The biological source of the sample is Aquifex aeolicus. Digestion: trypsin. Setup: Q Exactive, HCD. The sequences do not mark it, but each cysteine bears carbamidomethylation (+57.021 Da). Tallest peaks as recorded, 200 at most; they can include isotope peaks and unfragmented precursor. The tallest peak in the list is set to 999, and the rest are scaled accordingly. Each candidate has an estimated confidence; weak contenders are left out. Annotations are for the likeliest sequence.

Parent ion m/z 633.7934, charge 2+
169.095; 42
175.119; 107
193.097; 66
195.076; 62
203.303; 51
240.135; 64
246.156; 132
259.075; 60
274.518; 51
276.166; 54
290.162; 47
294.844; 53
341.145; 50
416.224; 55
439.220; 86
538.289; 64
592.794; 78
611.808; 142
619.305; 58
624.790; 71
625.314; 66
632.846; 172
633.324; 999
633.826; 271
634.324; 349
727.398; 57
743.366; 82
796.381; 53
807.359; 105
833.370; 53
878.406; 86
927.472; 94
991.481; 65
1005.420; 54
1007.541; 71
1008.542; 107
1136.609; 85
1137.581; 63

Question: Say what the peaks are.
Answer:
  175.119 y1
  246.156 y2
  259.075 b2-NH3
  624.790 prec-H2O(2+)
  743.366 y7-CH4SO
  807.359 y7
  878.406 y8
  991.481 y9

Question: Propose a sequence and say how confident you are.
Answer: QM[+15.9949]LAAM[+15.9949]DIDAR
Posterior probability: 99%
Another precursor seems to contribute: KEGVDVVVYEK [z=2] - y3 439.220, y4 538.289, b7 727.398, y9 1007.541